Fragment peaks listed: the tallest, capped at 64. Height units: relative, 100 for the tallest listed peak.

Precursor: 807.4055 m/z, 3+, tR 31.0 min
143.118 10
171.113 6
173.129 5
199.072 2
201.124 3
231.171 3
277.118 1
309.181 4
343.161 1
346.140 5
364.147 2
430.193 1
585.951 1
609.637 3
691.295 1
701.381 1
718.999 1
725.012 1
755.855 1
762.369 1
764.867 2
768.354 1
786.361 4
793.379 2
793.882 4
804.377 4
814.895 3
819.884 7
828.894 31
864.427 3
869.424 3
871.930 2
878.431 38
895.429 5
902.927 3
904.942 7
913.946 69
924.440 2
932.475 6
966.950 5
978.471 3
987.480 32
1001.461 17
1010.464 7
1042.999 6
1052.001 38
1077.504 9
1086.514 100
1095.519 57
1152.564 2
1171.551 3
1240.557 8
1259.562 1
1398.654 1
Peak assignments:
  231.171 y2 +IV
  171.113 b2 +GL
  343.161 b4 +GD
  430.193 b5 +S
  691.295 b8 +SSS
  804.377 b9 +L
  932.475 b10 +K
  764.867 b16^2+
  828.894 b17^2+ +Q
  878.431 b18^2+ +V
  913.946 b19^2+ +A
  987.480 b20^2+ +F
  1052.001 b21^2+ +E
  1095.519 b22^2+ +S
  786.361 b9-H2O
  755.855 b16-H2O^2+
  819.884 b17-H2O^2+
  869.424 b18-H2O^2+
  904.942 b19-H2O^2+
  978.471 b20-H2O^2+
  1042.999 b21-H2O^2+
  1086.514 b22-H2O^2+
  143.118 a2
  173.129 int SL-CO
  201.124 int SL
  277.118 int FE
Candidate: GLGDSSSSLKPSSSHTQVAFESIV 99%
Mods: none
Calculated monoisotopic mass: 2419.1867 Da
Precursor error: +3.3 ppm
Cleavages seen: 13 of 23
Residues whose order the peaks leave open: G1-L2, G3-D4, P11-T16, I23-V24

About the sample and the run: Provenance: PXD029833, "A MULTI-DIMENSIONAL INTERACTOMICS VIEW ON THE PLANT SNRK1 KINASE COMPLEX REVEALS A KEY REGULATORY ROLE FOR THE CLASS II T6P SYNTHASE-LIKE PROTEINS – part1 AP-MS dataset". Biological source: Arabidopsis thaliana. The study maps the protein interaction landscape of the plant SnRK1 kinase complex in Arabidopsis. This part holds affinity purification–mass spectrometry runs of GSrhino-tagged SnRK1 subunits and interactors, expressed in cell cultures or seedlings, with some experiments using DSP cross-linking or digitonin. The digesting enzyme was trypsin.